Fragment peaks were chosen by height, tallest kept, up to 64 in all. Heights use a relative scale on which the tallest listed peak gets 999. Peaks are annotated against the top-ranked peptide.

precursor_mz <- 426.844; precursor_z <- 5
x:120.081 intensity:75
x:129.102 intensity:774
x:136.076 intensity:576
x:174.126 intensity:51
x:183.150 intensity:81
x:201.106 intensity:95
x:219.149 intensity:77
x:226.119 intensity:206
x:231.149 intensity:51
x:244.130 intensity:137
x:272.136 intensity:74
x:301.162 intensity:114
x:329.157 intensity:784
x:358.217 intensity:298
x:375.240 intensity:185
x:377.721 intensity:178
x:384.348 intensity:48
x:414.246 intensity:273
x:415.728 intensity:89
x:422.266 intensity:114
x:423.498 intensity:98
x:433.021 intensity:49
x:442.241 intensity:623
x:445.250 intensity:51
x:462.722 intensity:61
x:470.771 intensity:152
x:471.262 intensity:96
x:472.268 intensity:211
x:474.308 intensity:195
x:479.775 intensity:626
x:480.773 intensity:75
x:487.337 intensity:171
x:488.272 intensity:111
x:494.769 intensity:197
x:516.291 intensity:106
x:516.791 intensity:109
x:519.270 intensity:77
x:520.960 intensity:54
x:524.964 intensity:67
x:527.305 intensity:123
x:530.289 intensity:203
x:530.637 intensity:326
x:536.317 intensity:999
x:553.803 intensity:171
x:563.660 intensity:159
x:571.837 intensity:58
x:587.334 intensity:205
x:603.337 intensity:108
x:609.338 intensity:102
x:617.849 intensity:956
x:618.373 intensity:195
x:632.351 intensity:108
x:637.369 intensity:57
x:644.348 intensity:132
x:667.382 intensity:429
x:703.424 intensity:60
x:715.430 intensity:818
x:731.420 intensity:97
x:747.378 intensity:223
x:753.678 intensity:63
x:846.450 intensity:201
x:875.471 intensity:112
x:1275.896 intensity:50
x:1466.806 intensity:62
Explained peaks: {"487.337": "y4", "618.373": "y5 +M", "715.430": "y6 +P", "358.217": "y6++", "422.266": "y7++ +K", "479.775": "y8++ +D", "536.317": "y9++ +L", "571.837": "y10++ +A", "530.637": "y14+++", "563.660": "y15+++ +V", "272.136": "b2 +RD", "329.157": "b3 +G", "442.241": "b4 +L", "377.721": "b7++ +VGR", "494.769": "b9++ +YA", "530.289": "b10++ +A", "644.348": "b12++ +LD", "129.102": "y1-H2O", "470.771": "y8-H2O++", "471.262": "y8-NH3++", "301.162": "a3", "414.246": "a4", "244.130": "DK internal", "472.268": "MAIR internal", "136.076": "imm(Y)"}
Best candidate: RDGLVGRYAALDKPMAIRK
Assignment confidence: very strong, 99%
Theoretical neutral mass: 2129.1892 Da; Explained intensity: 62%; Cleavages seen: 12 of 18; From protein: Spectrin alpha chain isoform X1 (LOC113494614, A0A7E5VKL6); Position in protein: 763-781; Species: Trichoplusia ni

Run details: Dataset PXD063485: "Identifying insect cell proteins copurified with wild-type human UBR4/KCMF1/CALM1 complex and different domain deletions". Sample source (organism): Trichoplusia ni. Sample details: strain: High Five cells; material: purified recombinant human UBR4/KCMF1/CALM1 complex with copurified insect proteins; extract: HisTrap affinity and size-exclusion purification. Digest: trypsin. Tandem mass spectra were obtained on Orbitrap Exploris 480 by means of HCD fragmentation.